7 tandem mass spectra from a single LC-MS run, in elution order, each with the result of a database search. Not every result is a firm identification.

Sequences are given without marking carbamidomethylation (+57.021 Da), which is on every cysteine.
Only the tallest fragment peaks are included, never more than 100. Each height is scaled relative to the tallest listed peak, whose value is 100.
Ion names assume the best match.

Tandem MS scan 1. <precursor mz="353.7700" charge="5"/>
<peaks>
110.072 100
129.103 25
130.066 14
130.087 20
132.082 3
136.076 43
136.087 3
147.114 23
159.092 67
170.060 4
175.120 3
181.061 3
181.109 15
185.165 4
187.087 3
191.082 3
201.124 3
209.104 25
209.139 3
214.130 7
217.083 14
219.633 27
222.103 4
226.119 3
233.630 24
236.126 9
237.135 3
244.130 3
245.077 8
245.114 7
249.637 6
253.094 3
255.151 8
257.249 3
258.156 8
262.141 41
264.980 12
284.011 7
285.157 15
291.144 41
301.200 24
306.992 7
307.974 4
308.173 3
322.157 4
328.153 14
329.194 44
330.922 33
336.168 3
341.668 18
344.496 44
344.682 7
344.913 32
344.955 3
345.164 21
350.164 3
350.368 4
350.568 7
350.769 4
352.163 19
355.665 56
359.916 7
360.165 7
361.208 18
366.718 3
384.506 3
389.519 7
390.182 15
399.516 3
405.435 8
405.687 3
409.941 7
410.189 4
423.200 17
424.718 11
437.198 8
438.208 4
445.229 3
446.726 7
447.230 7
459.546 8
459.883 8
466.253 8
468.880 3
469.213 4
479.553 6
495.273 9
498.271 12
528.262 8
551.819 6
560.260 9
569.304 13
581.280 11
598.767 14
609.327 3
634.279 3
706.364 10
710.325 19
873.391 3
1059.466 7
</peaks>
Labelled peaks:
110.07 → imm. H
129.10 → y1-H2O
130.09 → y1-NH3
136.08 → imm. Y
147.11 → y1
159.09 → imm. W
181.11 → y3^2+
209.10 → int AH
209.14 → int HV-CO
217.08 → int DE-CO
233.63 → b4^2+
236.13 → y6^3+
237.14 → int HV
244.13 → y2-H2O
245.08 → int DE
245.11 → y2-NH3
249.64 → y4^2+
253.09 → int HD
258.16 → b2
262.14 → y2
285.16 → y5^2+
291.14 → b5^2+
301.20 → a3
308.17 → int AHV
329.19 → b3
344.68 → y6-H2O^2+
350.37 → precursor-NH3^5+
350.57 → precursor-NH3^5+ isotope
350.77 → precursor-NH3^5+ 2nd isotope
352.16 → int HVD
355.67 → b6^2+
361.21 → y3
399.52 → b9^3+
423.20 → int AHVD
437.20 → b7^2+
438.21 → y7-NH3^2+
445.23 → int HAHV
446.73 → y7^2+
447.23 → y7^2+ isotope
466.25 → b4
468.88 → b11^3+
469.21 → b11^3+ isotope
479.55 → y11^3+
498.27 → y4
528.26 → y8^2+
569.30 → y5
581.28 → b5
598.77 → b9^2+
634.28 → b10^2+
706.36 → y6
710.33 → b6
873.39 → b7
1059.47 → b8
Rank 1: RTAHDEYWHAHVDK
How sure: 99%
Organism: Homo sapiens

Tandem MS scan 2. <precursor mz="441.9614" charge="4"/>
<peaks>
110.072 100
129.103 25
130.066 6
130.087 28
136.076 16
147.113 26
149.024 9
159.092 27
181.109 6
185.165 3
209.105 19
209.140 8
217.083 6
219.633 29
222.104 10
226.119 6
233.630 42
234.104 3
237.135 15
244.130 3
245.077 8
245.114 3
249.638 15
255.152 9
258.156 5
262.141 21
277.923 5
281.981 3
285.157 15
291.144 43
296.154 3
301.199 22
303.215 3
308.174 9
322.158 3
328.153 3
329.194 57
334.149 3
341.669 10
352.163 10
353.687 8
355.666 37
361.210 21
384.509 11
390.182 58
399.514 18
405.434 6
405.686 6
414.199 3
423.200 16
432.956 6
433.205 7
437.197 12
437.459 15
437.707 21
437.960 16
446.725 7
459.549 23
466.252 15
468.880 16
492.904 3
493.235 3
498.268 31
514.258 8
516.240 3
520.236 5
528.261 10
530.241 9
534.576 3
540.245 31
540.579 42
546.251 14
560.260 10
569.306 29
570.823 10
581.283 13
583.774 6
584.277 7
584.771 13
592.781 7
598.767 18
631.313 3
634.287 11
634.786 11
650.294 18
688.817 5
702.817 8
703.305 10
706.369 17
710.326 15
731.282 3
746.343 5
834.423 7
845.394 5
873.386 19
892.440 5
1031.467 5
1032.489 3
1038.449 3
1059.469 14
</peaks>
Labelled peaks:
110.07 → imm. H
129.10 → y1-H2O
130.09 → y1-NH3
136.08 → imm. Y
147.11 → y1
159.09 → imm. W
181.11 → y3^2+
209.11 → int AH
209.14 → int HV-CO
217.08 → int DE-CO
233.63 → b4^2+
237.14 → int HV
244.13 → y2-H2O
245.08 → int DE
245.11 → y2-NH3
249.64 → y4^2+
258.16 → b2
262.14 → y2
285.16 → y5^2+
291.14 → b5^2+
301.20 → a3
308.17 → int AHV
329.19 → b3
352.16 → int HVD
353.69 → y6^2+
355.67 → b6^2+
361.21 → y3
399.51 → b9^3+
423.20 → int AHVD
437.20 → b7^2+
437.46 → precursor-H2O^4+
437.71 → precursor-NH3^4+
437.96 → precursor-NH3^4+ isotope
446.73 → y7^2+
466.25 → b4
468.88 → b11^3+
498.27 → y4
528.26 → y8^2+
530.24 → b8^2+
540.25 → b13^3+
540.58 → b13^3+ isotope
569.31 → y5
581.28 → b5
583.77 → y9-H2O^2+
584.28 → y9-H2O^2+ isotope
592.78 → y9^2+
598.77 → b9^2+
634.29 → b10^2+
634.79 → b10^2+ isotope
650.29 → y10^2+
702.82 → b11^2+
706.37 → y6
710.33 → b6
845.39 → a7
873.39 → b7
892.44 → y7
1031.47 → a8
1059.47 → b8
Rank 1: RTAHDEYWHAHVDK
How sure: 99%
Organism: Homo sapiens

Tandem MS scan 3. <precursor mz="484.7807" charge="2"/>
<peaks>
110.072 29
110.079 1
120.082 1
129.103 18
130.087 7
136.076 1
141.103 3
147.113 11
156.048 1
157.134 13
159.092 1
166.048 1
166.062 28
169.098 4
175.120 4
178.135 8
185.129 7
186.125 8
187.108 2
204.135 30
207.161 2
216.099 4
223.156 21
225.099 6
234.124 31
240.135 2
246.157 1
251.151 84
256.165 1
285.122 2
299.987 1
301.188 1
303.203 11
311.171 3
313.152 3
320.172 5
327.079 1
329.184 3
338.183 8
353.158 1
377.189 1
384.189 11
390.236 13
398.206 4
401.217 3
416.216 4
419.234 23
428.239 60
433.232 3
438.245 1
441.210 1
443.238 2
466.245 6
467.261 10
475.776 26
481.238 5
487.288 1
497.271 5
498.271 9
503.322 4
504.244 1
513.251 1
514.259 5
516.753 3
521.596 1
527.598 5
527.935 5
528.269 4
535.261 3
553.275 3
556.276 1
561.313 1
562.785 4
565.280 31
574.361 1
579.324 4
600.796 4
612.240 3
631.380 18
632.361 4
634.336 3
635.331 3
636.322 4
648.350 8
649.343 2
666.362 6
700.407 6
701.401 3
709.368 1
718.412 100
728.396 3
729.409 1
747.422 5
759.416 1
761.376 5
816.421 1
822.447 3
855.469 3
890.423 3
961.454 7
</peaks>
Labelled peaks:
110.07 → imm. H
129.10 → y1-H2O
130.09 → y1-NH3
147.11 → y1
157.13 → int AL-CO
185.13 → int AL
186.13 → y2-H2O
187.11 → y2-NH3
204.14 → y2
216.10 → int SGA
223.16 → a2
225.10 → int HS
251.15 → b2
303.20 → y3
320.17 → b3-H2O
329.18 → int SGAL
338.18 → b3
353.16 → int HSGA
377.19 → b4-H2O
390.24 → y4
419.23 → y9-H2O^2+
428.24 → y9^2+
438.25 → a5
466.25 → b5
475.78 → precursor-H2O^2+
503.32 → y5
561.31 → b6-H2O
574.36 → y6
579.32 → b6
631.38 → y7
648.35 → b7-H2O
666.36 → b7
700.41 → y8-H2O
718.41 → y8
747.42 → b8-H2O
822.45 → b9
855.47 → y9
Rank 1: LHSGALSVGK
How sure: 99%
Organism: Homo sapiens

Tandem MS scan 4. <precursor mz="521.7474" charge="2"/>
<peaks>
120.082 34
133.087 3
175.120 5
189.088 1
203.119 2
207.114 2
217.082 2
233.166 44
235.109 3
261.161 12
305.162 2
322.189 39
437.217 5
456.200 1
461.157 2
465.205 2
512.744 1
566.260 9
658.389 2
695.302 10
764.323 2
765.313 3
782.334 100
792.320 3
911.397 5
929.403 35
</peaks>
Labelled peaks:
120.08 → imm. F
175.12 → y1
189.09 → int SE-CO
207.11 → int FS-CO
217.08 → int SE
233.17 → a2
235.11 → int FS
261.16 → b2
305.16 → y2-NH3
322.19 → y2
437.22 → y3
456.20 → y7-H2O^2+
461.16 → int SEED
465.21 → y7^2+
512.74 → precursor-H2O^2+
566.26 → y4
695.30 → y5
764.32 → y6-H2O
765.31 → y6-NH3
782.33 → y6
911.40 → y7-H2O
929.40 → y7
Rank 1: IFSEEDFR
How sure: 99%
Organism: Homo sapiens

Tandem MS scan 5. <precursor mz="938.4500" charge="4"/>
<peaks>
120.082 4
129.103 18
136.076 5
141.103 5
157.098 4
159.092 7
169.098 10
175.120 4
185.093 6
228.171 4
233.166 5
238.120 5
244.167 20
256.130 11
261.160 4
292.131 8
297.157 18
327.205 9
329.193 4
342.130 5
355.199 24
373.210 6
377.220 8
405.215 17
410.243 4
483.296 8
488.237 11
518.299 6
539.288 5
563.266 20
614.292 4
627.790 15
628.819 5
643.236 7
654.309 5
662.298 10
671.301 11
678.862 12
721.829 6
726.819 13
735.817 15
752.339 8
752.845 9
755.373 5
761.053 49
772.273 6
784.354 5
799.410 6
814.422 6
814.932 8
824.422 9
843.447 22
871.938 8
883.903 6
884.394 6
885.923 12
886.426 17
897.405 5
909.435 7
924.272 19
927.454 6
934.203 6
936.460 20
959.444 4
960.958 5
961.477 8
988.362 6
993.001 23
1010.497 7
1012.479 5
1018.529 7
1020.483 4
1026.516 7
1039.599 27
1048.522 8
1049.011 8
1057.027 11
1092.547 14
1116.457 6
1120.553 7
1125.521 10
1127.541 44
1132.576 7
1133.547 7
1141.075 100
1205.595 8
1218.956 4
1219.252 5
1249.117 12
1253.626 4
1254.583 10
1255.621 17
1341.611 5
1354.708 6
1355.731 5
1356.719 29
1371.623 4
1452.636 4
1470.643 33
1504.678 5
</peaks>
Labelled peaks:
129.10 → y1-H2O
141.10 → int PA-CO
157.10 → a2
159.09 → imm. W
169.10 → int PA
185.09 → b2
228.17 → int VK
238.12 → b3-H2O
244.17 → y2
256.13 → b3
297.16 → int PAQ
327.21 → a4
342.13 → int PED
355.20 → b4
373.21 → y3
410.24 → int PAQI
483.30 → b5
488.24 → y4
539.29 → int PAQIE
563.27 → b10^2+
627.79 → b11^2+
643.24 → int PEDWD
654.31 → int PAQIED
662.30 → b12-H2O^2+
671.30 → b12^2+
726.82 → b13-H2O^2+
735.82 → b13^2+
761.05 → y21^3+
784.35 → b14^2+
814.42 → y15^2+
824.42 → b8
871.94 → y16^2+
883.90 → b16^2+
927.45 → y17-H2O^2+
934.20 → precursor-NH3^4+
936.46 → y17^2+
959.44 → y8
993.00 → y18^2+
1010.50 → b9
1012.48 → b28^3+
1048.52 → y19-NH3^2+
1057.03 → y19^2+
1092.55 → y20^2+
1125.52 → b10
1127.54 → y10
1132.58 → y21-NH3^2+
1141.08 → y21^2+
1205.60 → y22^2+
1249.12 → y23^2+
1254.58 → b11
1341.61 → b12
1354.71 → y12
1452.64 → b13-H2O
1470.64 → b13
Rank 1: PSAVKPEDWDESEPAQIEDSSVVKPAGWLDDEPK
How sure: 99%
Organism: Homo sapiens

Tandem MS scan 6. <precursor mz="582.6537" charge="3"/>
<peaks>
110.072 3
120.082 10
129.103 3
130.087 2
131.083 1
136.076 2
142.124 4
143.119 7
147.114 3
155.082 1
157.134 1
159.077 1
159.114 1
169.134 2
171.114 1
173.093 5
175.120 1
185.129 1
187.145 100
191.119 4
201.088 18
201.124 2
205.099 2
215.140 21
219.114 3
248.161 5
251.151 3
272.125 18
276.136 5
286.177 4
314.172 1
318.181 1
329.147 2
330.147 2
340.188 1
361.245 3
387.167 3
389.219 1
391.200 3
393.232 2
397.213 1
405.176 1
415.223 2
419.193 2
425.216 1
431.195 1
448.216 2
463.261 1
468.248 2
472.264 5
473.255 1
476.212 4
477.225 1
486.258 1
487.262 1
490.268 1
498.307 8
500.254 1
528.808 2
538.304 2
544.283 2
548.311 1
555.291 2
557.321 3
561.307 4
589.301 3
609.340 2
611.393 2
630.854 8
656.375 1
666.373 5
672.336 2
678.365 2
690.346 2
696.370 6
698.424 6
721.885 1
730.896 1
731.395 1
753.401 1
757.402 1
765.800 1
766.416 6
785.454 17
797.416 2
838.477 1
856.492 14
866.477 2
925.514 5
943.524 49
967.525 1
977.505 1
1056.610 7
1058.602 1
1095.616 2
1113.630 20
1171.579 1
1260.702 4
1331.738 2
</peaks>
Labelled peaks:
110.07 → imm. H
120.08 → imm. F
129.10 → y1-H2O
130.09 → y1-NH3
131.08 → int SA-CO
143.12 → int GI-CO
147.11 → y1
157.13 → int IA-CO
159.08 → int SA
171.11 → int GI
173.09 → int AE-CO
185.13 → int IA
187.15 → a2
191.12 → int AF-CO
201.09 → int AE
201.12 → int IS
205.10 → int FG
215.14 → b2
219.11 → int AF
248.16 → y2
251.15 → int LH
272.13 → int AEA
276.14 → int AFG
286.18 → b3
314.17 → int IAE
318.18 → int FGI
361.25 → y3
389.22 → int AFGI
393.23 → y7^2+
397.21 → b4-H2O
405.18 → int EAFG
415.22 → b4
419.19 → int AEAF
425.22 → int SSLH
463.26 → y9-H2O^2+
468.25 → b5-H2O
472.26 → y9^2+
486.26 → b5
498.31 → y4
528.81 → y10^2+
548.31 → y11-H2O^2+
557.32 → y11^2+
611.39 → y5
630.85 → y12^2+
666.37 → y13^2+
672.34 → b7-H2O
690.35 → b7
698.42 → y6
721.89 → y14-H2O^2+
730.90 → y14^2+
731.40 → y14^2+ isotope
757.40 → y15-H2O^2+
766.42 → y15^2+
785.45 → y7
838.48 → y8-H2O
856.49 → y8
925.51 → y9-H2O
943.52 → y9
1056.61 → y10
1095.62 → y11-H2O
1113.63 → y11
1260.70 → y12
1331.74 → y13
Rank 1: TIAEAFGISASSLHLTK
How sure: 99%
Organism: Homo sapiens

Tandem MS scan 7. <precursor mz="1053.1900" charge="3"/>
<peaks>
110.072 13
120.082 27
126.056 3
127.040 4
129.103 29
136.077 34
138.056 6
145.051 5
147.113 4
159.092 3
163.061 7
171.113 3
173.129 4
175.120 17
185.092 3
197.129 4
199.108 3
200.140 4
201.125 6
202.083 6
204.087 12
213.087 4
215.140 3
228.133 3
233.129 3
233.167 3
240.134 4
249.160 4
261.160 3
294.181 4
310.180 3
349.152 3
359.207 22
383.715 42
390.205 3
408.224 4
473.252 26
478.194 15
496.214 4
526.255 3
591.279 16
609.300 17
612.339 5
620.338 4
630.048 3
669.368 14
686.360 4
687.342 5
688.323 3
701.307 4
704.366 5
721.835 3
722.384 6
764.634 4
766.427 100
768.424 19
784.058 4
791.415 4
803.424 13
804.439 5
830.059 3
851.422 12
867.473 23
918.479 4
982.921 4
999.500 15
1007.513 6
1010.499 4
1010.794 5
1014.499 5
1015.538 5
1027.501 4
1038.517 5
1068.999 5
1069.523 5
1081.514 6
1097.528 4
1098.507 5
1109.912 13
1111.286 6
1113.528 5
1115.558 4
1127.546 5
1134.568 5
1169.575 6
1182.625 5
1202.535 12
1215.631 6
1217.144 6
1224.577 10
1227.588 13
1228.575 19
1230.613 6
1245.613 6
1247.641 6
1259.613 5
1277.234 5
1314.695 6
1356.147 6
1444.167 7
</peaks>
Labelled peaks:
120.08 → imm. F
171.11 → int TP-CO
175.12 → y1
185.09 → int PS
197.13 → int PV
199.11 → int TP
200.14 → int LN-CO
202.08 → b2
228.13 → int LN
294.18 → int PPV
349.15 → b3
359.21 → y3
383.72 → y7^2+
390.21 → int FEI
408.22 → int PPVN
473.25 → y4
478.19 → b4
591.28 → b5
669.37 → y6
686.36 → b6-H2O
687.34 → b6-NH3
704.37 → b6
766.43 → y7
803.42 → b7
867.47 → y8
1113.53 → y10
1115.56 → b10-H2O
1169.58 → y22-NH3^2+
1227.59 → y11
Rank 1: NSFEILVDQSVVNSGN(+0.98)LLNDMTPPVNPSR
How sure: 35%
Also possible: NSFEILVDQSVVN(+0.98)SGNLLNDMTPPVNPSR (30%); NSFEILVDQSVVNSGNLLN(+0.98)DMTPPVNPSR (20%); NSFEILVDQSVVNSGNLLNDMTPPVNPSR picked at isotope +1 (5%)
Organism: Homo sapiens

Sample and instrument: The sample derives from Homo sapiens. Peptide fragmentation: HCD.